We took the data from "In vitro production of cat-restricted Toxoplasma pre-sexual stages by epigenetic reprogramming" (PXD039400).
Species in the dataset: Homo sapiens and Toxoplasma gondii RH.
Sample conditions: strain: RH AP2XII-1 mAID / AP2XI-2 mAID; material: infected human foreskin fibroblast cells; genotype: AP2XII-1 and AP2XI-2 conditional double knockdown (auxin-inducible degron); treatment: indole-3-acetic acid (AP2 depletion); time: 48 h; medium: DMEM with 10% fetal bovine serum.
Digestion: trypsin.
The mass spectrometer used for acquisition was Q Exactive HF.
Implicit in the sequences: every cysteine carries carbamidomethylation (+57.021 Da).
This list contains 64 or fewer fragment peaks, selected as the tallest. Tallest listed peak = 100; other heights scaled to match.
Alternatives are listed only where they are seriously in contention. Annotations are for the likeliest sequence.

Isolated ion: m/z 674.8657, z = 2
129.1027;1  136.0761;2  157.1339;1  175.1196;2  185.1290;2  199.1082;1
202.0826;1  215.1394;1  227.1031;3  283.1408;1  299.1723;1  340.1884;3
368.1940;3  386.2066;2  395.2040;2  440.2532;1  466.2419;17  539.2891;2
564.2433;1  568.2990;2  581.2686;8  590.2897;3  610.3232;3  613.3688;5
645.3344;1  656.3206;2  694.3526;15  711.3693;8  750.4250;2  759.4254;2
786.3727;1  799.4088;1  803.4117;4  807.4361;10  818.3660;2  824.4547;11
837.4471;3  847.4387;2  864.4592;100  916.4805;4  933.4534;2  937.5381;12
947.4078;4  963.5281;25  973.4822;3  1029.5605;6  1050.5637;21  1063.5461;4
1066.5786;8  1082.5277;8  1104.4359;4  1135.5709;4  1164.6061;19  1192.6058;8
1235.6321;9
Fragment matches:
175.1196  y1
395.2040  y3
466.2419  y4
581.2686  y5
694.3526  y6
807.4361  y7
864.4592  y8
963.5281  y9
1050.5637  y10
1164.6061  y11
1235.6321  y12
185.1290  b2
299.1723  b3
386.2066  b4
564.2433  y5-NH3
847.4387  y8-NH3
368.1940  b4-H2O
157.1339  a2
202.0826  int. NS
136.0761  imm Y
Proposed sequence: LANSVGLIDAGYR (confidence 99%)
Mods: none | Molecular formula: C59H97N17O19 | Theoretical neutral mass: 1347.7147 Da | Mass error: +1.6 ppm | Explained intensity: 65% | Bonds covered: 11 of 12 | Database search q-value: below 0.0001 | From protein: Deoxyuridine 5'-triphosphate nucleotidohydrolase (BN1205_022400, B6KK00) | Protein positions: 85-97 | Taxon: Toxoplasma gondii | Neutral mass: 1347.717 Da